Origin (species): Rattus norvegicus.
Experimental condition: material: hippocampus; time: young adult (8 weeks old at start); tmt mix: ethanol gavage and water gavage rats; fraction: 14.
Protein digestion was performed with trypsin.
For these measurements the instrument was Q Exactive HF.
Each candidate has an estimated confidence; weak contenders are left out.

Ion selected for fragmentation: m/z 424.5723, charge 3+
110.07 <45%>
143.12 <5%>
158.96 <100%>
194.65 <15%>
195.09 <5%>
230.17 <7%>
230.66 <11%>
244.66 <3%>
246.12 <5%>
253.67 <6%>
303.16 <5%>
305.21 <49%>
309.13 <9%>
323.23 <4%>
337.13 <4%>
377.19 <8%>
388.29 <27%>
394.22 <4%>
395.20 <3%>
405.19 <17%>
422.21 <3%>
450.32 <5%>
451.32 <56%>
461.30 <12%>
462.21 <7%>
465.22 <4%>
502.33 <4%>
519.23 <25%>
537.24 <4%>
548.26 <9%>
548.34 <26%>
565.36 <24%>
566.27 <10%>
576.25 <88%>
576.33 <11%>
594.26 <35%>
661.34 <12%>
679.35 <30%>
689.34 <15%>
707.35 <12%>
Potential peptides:
1. EGVHGGGLNK(tmtpro) (0.85)
Modified residues: a TMTpro tag on K10 | Chemical formula: C48[13C]7H91N15[15N]2O17 | Monoisotopic mass: 1270.6954 Da | Precursor error: -0.3 ppm | Explained intensity: 63% | Protein match: Profilin-2 (Pfn2, Q9EPC6) | Precursor neutral mass: 1270.695 Da | Order not shown by the fragments: E1-G6
Matched peaks:
110.07 <45%> [imm. H]
143.12 <5%> [unknown]
158.96 <100%> [unknown]
194.65 <15%> [unknown]
195.09 <5%> [HG internal]
230.17 <7%> [unknown]
230.66 <11%> [unknown]
244.66 <3%> [unknown]
246.12 <5%> [unknown]
253.67 <6%> [unknown]
303.16 <5%> [unknown]
305.21 <49%> [cleaved tag]
309.13 <9%> [HGGG internal]
323.23 <4%> [unknown]
337.13 <4%> [unknown]
377.19 <8%> [unknown]
388.29 <27%> [unknown]
394.22 <4%> [unknown]
395.20 <3%> [unknown]
405.19 <17%> [b(4)-H2O]
422.21 <3%> [unknown]
450.32 <5%> [unknown]
451.32 <56%> [y(1)]
461.30 <12%> [unknown]
462.21 <7%> [b(5)-H2O]
465.22 <4%> [unknown]
502.33 <4%> [unknown]
519.23 <25%> [b(6)-H2O]
537.24 <4%> [b(6)]
548.26 <9%> [unknown]
548.34 <26%> [y(2)-NH3]
565.36 <24%> [y(2)]
566.27 <10%> [a(7)]
576.25 <88%> [b(7)-H2O]
576.33 <11%> [unknown]
594.26 <35%> [b(7)]
661.34 <12%> [unknown]
679.35 <30%> [a(8)]
689.34 <15%> [b(8)-H2O]
707.35 <12%> [b(8)]